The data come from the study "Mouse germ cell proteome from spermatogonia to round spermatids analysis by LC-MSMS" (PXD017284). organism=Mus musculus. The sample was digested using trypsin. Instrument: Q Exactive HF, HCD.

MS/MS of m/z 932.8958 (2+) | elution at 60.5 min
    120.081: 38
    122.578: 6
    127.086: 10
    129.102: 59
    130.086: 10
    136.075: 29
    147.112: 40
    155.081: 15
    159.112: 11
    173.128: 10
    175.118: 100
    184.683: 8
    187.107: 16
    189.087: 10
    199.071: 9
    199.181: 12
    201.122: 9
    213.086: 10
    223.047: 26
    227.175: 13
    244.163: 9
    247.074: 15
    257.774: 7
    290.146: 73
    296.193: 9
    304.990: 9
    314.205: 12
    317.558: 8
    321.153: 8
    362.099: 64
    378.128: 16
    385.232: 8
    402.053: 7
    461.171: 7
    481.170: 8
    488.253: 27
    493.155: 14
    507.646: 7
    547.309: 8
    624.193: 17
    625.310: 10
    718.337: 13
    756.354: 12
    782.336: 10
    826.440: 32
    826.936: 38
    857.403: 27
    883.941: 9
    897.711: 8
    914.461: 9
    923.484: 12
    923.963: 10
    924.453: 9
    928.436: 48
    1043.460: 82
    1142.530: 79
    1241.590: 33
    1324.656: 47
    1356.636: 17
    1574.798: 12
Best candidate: MDDFDVVDATMHGNAAR
Posterior probability: 99%
Not ruled out: -
Modifications: none
Precursor error: -5.9 ppm
Explained intensity: 46%
Backbone bonds with an ion: 12 of 16
Stretches of unproven order: M1-D2, G13-A16
Interpreted peaks:
    120.081: 38 imm F
    122.578: 6 unassigned
    127.086: 10 unassigned
    129.102: 59 unassigned
    130.086: 10 unassigned
    136.075: 29 unassigned
    147.112: 40 unassigned
    155.081: 15 unassigned
    159.112: 11 unassigned
    173.128: 10 unassigned
    175.118: 100 y1
    184.683: 8 unassigned
    187.107: 16 unassigned
    189.087: 10 unassigned
    199.071: 9 unassigned
    199.181: 12 unassigned
    201.122: 9 unassigned
    213.086: 10 unassigned
    223.047: 26 unassigned
    227.175: 13 unassigned
    244.163: 9 unassigned
    247.074: 15 b2
    257.774: 7 unassigned
    290.146: 73 unassigned
    296.193: 9 unassigned
    304.990: 9 unassigned
    314.205: 12 unassigned
    317.558: 8 unassigned
    321.153: 8 unassigned
    362.099: 64 b3
    378.128: 16 DDF internal
    385.232: 8 unassigned
    402.053: 7 unassigned
    461.171: 7 unassigned
    481.170: 8 unassigned
    488.253: 27 y5
    493.155: 14 DDFD internal
    507.646: 7 unassigned
    547.309: 8 unassigned
    624.193: 17 b5
    625.310: 10 y6
    718.337: 13 unassigned
    756.354: 12 y7
    782.336: 10 unassigned
    826.440: 32 unassigned
    826.936: 38 unassigned
    857.403: 27 y8
    883.941: 9 unassigned
    897.711: 8 unassigned
    914.461: 9 unassigned
    923.484: 12 unassigned
    923.963: 10 unassigned
    924.453: 9 unassigned
    928.436: 48 y9
    1043.460: 82 y10
    1142.530: 79 y11
    1241.590: 33 y12
    1324.656: 47 unassigned
    1356.636: 17 y13
    1574.798: 12 unassigned